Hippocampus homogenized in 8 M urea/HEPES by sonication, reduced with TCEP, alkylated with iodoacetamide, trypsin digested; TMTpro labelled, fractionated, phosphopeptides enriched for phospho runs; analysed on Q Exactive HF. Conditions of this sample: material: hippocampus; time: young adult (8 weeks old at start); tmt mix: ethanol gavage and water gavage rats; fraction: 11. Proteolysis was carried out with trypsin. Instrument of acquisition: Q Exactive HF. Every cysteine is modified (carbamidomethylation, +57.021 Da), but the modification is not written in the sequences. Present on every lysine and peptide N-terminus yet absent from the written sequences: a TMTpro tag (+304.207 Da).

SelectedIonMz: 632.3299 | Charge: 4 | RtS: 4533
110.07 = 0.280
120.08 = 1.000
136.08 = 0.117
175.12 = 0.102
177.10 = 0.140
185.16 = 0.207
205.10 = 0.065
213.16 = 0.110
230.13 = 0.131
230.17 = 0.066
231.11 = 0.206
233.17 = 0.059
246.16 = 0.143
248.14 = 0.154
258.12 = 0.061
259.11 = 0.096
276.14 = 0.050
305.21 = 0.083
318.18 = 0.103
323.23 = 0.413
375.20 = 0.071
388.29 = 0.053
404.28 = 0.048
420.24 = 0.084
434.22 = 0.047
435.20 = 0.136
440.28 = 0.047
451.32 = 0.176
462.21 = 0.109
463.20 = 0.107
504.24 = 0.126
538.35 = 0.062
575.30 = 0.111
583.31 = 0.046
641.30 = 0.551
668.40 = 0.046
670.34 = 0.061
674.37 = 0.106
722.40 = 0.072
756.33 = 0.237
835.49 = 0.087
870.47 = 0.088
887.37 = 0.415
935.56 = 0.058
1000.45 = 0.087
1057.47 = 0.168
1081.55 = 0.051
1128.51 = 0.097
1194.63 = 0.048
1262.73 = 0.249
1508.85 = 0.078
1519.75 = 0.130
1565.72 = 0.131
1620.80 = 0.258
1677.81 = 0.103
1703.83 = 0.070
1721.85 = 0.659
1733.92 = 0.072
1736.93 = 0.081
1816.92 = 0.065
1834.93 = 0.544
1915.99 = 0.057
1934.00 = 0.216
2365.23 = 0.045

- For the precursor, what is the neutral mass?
  The value is 2525.290 Da, the product of (m/z − 1.00728) and 4.

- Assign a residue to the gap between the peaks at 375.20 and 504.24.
  The peaks are 129.04 apart, matching glutamate (E) with residue mass 129.04.

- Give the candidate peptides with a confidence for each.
  QFGFIVLTTSAGIMDHEEAR
Confidence in the match: near certain

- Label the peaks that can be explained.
  imm(H)	110.07
imm(F)	120.08
y1+	175.12
y2+	246.16
intact tag	305.21
internal-GFI	318.18
y3+	375.20
y4+	504.24
y5+	641.30
y6+	756.33
y7+	887.37
y8+	1000.45
y9+	1057.47
y10+	1128.51
b12-H2O+	1508.85

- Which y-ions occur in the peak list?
  y1, y2, y3, y4, y5, y6, y7, y8, y9 and y10.

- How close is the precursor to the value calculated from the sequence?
  m/z (calc) = 632.3300; error = -0.2 ppm.